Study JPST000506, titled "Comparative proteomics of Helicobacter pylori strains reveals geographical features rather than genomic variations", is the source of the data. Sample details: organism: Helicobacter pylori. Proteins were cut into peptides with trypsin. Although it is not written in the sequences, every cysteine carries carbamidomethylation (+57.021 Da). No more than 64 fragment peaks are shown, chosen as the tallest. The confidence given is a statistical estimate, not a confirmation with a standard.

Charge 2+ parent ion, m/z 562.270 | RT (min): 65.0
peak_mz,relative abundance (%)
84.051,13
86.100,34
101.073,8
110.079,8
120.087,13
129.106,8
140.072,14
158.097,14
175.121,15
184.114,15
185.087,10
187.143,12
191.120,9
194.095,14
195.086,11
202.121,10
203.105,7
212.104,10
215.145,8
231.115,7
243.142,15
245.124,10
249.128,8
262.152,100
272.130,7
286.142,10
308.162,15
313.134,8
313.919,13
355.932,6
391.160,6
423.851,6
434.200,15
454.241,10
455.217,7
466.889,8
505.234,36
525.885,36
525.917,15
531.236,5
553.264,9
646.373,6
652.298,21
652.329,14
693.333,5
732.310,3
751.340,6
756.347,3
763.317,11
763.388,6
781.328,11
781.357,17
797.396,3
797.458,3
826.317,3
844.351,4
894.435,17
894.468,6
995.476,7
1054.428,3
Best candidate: QTLEFAGDSR
How sure: high
Modified residues: none | Calculated monoisotopic mass: 1122.5306 Da | Explained intensity: 39% | Bond coverage: 8 of 9 | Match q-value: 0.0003 | Precursor neutral mass: 1122.525 Da
Fragment annotation: y1 (175.121); y2 (262.152); y4 (434.200); y5 (505.234); y6 (652.298); y7 (781.357); y8 (894.435); y9 (995.476); y2-NH3 (245.124); b2-H2O (212.104); b4-NH3 (455.217); a1 (101.073); a2 (202.121); precursor-H2O²⁺ (553.264); int(FAGD) (391.160)